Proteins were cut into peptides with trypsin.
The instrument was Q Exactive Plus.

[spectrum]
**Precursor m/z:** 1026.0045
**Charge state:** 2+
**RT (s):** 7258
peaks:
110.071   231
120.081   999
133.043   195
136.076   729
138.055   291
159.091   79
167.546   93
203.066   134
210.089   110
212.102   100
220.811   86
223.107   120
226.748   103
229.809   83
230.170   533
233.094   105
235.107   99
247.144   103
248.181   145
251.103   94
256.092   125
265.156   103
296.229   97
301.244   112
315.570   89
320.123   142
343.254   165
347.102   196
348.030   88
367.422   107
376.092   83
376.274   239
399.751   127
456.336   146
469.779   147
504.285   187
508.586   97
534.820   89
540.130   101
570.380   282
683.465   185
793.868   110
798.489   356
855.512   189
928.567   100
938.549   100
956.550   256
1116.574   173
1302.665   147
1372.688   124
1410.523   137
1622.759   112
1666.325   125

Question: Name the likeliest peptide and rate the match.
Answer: (tmt)-LLNLDGTC(cam)ADSYSFVF (99%)

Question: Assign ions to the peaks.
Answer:
| m/z | ion |
|---|---|
| 120.081 | imm. F |
| 133.043 | imm. C(cam) |
| 136.076 | imm. Y |
| 203.066 | int. DS |
| 223.107 | int. SY-28 |
| 230.170 | tag ion |
| 235.107 | int. SF |
| 247.144 | y2-18 |
| 251.103 | int. SY |
| 265.156 | y2 |
| 343.254 | b1 |
| 347.102 | int. C(cam)AD |
| 456.336 | b2 |
| 570.380 | b3 |
| 683.465 | b4 |
| 798.489 | b5 |
| 855.512 | b6 |
| 928.567 | a7 |
| 938.549 | b7-18 |
| 956.550 | b7 |
| 1116.574 | b8 |
| 1302.665 | b10 |
| 1622.759 | b13-17 |

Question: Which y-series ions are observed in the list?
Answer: y2.

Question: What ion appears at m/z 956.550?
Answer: The m/z 956.550 peak is b7, meaning the first 7 residues (LLNLDGT), charge 1+.